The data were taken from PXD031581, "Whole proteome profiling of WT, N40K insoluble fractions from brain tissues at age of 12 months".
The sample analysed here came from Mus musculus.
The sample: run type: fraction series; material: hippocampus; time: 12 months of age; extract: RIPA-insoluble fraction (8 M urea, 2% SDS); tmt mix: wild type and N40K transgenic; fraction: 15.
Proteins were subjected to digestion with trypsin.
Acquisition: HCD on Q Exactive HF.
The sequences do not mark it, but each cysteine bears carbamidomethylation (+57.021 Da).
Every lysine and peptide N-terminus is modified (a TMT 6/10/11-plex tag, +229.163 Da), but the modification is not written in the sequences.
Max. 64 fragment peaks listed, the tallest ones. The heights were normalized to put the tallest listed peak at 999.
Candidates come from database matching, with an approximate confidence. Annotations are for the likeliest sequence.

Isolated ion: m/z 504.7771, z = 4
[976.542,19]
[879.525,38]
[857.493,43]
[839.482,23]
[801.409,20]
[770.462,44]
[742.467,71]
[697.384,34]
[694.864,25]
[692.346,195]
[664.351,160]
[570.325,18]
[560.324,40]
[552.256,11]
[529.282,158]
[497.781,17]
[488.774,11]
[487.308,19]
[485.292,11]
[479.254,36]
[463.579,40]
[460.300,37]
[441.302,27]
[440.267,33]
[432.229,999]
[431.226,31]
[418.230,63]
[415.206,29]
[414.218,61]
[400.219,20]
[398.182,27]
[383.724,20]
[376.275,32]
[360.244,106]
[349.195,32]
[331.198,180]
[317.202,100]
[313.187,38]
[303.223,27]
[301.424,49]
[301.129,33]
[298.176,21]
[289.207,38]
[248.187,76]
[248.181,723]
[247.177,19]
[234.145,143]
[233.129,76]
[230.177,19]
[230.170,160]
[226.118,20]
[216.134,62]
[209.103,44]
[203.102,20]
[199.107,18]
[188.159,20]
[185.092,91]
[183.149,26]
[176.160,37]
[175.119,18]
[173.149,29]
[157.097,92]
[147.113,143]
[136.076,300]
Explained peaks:
- y1 +K, 376.28
- b1 +S, 317.20
- b2 +D, 432.23
- b3 +P, 529.28
- b4 +Y, 692.35
- b5²⁺ +H, 415.21
- y5-H2O, 742.47
- b2-H2O, 414.22
- a1, 289.21
- a4, 664.35
- internal PLS, 298.18
- internal PYH, 398.18
- imm(Y), 136.08
- intact tag, 230.17
What it could be: {"SDPYHATTGPLSPSK": 0.90}
Mods: only the fixed ones; Elemental formula: C84[13C]8H144N20[15N]2O28; Calculated monoisotopic mass: 2015.0730 Da; Error: +3.1 ppm; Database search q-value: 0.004; Protein's organism: Mus musculus; Neutral mass: 2015.079 Da; Residues whose order the peaks leave open: A6-S14